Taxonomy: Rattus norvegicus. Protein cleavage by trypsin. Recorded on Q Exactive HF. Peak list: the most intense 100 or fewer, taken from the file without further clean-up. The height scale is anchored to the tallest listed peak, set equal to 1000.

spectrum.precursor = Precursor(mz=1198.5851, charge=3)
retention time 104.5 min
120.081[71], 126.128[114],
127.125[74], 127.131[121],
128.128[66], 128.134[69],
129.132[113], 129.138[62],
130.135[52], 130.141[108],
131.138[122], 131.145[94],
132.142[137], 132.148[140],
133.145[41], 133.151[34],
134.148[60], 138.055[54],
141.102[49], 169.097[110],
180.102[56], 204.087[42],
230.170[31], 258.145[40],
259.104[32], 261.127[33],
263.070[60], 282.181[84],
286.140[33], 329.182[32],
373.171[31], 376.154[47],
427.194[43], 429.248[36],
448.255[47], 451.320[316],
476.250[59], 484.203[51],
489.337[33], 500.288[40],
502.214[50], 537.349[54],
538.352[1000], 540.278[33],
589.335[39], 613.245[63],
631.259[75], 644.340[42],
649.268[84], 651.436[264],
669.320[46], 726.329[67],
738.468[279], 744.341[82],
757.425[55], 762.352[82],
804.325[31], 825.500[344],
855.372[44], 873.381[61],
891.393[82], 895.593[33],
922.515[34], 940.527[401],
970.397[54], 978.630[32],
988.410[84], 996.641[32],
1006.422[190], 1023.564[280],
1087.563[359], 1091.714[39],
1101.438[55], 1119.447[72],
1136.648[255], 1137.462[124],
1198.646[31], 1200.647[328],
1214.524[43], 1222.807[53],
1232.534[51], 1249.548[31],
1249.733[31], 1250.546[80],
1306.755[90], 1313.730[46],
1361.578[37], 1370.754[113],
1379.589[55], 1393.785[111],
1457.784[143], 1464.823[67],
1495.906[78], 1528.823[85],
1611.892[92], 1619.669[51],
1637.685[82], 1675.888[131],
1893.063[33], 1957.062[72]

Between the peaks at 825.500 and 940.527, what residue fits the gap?
The residue matching the gap of 115.027 is aspartate (D), residue mass 115.027.

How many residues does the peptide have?
31 residues.

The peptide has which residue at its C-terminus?
Lysine (K)

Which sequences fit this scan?
  TTTSEELEDMLESGNPAIFASGIIM[+15.9949]DSSISK[+304.2071] (99%)

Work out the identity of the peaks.
451.320 y1
538.352 y2
651.436 y3
738.468 y4
825.500 y5
940.527 y6
1087.563 y7
1200.647 y8
1313.730 y9
1370.754 y10
1457.784 y11
1528.823 y12
1675.888 y13
1957.062 y16
649.268 b6
762.352 b7
891.393 b8
1006.422 b9
1137.462 b10
1250.546 b11
1379.589 b12
1637.685 b15
922.515 y6-18
1023.564 y7-64
1136.648 y8-64
1249.733 y9-64
1306.755 y10-64
1393.785 y11-64
1464.823 y12-64
1611.892 y13-64
1893.063 y16-64
286.140 b3-18
373.171 b4-18
502.214 b5-18
631.259 b6-18
744.341 b7-18
873.381 b8-18
988.410 b9-18
1119.447 b10-18
1232.534 b11-18
1361.578 b12-18
1619.669 b15-18
141.102 int. PA-28
169.097 int. PA
258.145 int. SGI
259.104 int. SGN
261.127 int. IM[+15.9949]
263.070 int. M[+15.9949]D
282.181 int. PAI
329.182 int. ASGI
376.154 int. IM[+15.9949]D
429.248 int. PAIF
500.288 int. PAIFA
120.081 imm(F)
126.128 tag reporter
127.125 tag reporter
127.131 tag reporter
128.128 tag reporter
128.134 tag reporter
129.132 tag reporter
129.138 tag reporter
130.135 tag reporter
130.141 tag reporter
131.138 tag reporter
131.145 tag reporter
132.142 tag reporter
132.148 tag reporter
133.145 tag reporter
133.151 tag reporter
134.148 tag reporter

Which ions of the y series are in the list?
y1, y2, y3, y4, y5, y6, y7, y8, y9, y10, y11, y12, y13 and y16.